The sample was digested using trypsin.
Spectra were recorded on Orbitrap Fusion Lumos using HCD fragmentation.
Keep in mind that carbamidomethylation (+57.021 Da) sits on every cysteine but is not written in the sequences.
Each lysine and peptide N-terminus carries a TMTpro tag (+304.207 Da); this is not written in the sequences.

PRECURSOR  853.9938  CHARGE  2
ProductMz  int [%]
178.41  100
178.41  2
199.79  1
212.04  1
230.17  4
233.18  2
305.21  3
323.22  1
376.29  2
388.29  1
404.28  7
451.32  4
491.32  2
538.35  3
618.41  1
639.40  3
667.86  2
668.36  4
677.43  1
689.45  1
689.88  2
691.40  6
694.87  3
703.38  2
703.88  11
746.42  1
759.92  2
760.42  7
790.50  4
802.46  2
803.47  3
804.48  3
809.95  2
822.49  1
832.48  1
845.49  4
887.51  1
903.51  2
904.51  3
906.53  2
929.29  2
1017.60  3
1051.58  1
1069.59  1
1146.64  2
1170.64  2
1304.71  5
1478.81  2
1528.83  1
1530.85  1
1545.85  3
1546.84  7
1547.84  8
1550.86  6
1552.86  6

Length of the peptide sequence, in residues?
Peptide length = 10 residues.

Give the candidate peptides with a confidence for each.
VSAEITYTSK
Confidence in the match: near certain, 99%

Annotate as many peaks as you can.
451.32 (y1 +K), 538.35 (y2 +S), 639.40 (y3 +T), 802.46 (y4 +Y), 903.51 (y5 +T), 404.28 (b1 +V), 491.32 (b2 +S), 691.40 (b4 +AE), 804.48 (b5 +I), 887.51 (b6-18), 376.29 (a1), 845.49 (p-17^2), 305.21 (cleaved tag)

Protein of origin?
Putative cytosolic acyl coenzyme A thioester hydrolase-like (ACOT7L, Q6ZUV0), residues 46 to 55 (not unique: other genes encoding it, 1).

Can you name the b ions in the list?
b1, b2, b4 and b5.